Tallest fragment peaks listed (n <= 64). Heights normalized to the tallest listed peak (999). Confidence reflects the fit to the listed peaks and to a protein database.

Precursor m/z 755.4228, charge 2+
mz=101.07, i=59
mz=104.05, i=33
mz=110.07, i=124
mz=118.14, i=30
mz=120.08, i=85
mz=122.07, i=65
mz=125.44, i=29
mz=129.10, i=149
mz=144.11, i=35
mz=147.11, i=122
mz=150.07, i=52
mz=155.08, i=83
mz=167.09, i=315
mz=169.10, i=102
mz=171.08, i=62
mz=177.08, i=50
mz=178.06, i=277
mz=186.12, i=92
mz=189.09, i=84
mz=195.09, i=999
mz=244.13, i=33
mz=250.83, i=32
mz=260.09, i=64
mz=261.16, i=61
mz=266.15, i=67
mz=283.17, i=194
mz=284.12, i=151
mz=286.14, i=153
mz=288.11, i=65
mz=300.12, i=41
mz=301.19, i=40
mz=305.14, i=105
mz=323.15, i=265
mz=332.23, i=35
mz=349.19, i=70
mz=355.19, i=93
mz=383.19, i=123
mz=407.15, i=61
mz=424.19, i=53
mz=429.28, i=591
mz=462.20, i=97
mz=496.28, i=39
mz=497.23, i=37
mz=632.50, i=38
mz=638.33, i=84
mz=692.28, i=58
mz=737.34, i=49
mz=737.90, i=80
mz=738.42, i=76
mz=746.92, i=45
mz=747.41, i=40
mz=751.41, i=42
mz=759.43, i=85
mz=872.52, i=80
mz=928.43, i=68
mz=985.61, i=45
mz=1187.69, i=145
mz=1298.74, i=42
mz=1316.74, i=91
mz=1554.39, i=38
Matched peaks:
195.09  b2
429.28  y3
167.09  a2
323.15  b3
283.17  internal-PK[+57.0215]
129.10  y1-H2O
1187.69  y10
110.07  immonium H
147.11  y1
305.14  b3-H2O
759.43  y6
638.33  b6
872.52  y7
101.07  immonium Q
424.19  b4
177.08  b2-H2O
746.92  precursor-NH3++
985.61  y8
1298.74  y11-NH3
751.41  b7
332.23  y2
Best hit: GHQTTLITTQPK[+57.0215]K, 90%
Formula: C65H112N20O21 | Monoisotopic mass: 1508.8311 Da | Share of listed intensity explained: 57% | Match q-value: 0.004 | Residues the ladder does not order: G1-H2, T8-Q10

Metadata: enzyme=trypsin. MS instrument: Q Exactive. Note that fragments of known charge are reported as if singly charged.